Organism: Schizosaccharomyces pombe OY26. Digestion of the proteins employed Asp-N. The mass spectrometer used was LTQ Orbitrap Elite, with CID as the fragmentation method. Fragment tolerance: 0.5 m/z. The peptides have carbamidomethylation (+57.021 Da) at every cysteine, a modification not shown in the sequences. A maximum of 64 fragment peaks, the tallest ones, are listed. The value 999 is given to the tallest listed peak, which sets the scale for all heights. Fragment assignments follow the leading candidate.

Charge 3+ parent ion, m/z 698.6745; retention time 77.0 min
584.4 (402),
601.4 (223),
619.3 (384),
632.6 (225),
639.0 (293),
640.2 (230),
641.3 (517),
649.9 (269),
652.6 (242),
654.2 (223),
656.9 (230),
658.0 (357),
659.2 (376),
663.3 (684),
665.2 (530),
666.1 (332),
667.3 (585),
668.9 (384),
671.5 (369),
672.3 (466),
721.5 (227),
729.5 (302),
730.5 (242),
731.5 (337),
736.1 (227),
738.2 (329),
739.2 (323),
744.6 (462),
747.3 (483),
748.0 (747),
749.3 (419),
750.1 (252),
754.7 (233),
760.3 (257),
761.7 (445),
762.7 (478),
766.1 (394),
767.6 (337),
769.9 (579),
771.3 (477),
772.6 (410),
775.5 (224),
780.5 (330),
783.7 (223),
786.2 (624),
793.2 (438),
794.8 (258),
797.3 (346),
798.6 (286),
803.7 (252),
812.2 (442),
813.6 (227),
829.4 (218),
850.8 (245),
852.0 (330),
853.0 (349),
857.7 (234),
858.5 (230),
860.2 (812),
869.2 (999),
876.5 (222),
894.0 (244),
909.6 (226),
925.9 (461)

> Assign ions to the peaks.
y9^2 = 584.4, y5 = 619.3, y10^2 = 641.3, y12^2 = 747.3, y13^2 = 812.2, b14^2 = 853.0, y14^2 = 869.2, y7 = 876.5

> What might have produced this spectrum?
DEINEVLNKYQETQRQS (99%)

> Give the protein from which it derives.
Probable proteasome subunit alpha type-3 (SPAC13C5.01c, Q09682), residues 232 to 248.

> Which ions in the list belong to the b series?
b14.